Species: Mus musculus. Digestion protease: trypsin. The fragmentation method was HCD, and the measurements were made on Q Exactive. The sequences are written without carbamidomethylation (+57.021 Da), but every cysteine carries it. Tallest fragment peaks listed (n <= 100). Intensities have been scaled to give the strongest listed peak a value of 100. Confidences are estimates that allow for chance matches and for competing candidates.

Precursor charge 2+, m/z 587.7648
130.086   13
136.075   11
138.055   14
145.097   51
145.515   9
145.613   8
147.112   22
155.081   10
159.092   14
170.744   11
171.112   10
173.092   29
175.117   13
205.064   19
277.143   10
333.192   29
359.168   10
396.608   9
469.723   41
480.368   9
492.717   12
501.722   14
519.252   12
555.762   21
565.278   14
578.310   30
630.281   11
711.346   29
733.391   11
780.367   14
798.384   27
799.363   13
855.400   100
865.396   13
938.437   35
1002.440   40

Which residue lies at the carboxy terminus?
Lysine (K).

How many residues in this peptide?
11 residues.

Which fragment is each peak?
m/z 130.086: y1-NH3
m/z 136.075: imm Y
m/z 145.097: a2
m/z 147.112: y1
m/z 155.081: b2-H2O
m/z 159.092: imm W
m/z 173.092: b2
m/z 205.064: int M[Oxidation]G
m/z 333.192: y2
m/z 469.723: y9-CH4SO++
m/z 492.717: y9-H2O++
m/z 501.722: y9++
m/z 555.762: prec-CH4SO++
m/z 711.346: y6
m/z 780.367: y7-H2O
m/z 798.384: y7
m/z 855.400: y8
m/z 938.437: y9-CH4SO
m/z 1002.440: y9

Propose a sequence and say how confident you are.
TAM[Oxidation]GSSAGYWK (0.99)

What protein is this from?
ADAMTS-like protein 4 (Adamtsl4, Q80T21), residues 623 to 633.

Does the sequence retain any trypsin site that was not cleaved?
No.

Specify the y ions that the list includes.
y1, y2, y6, y7, y8 and y9.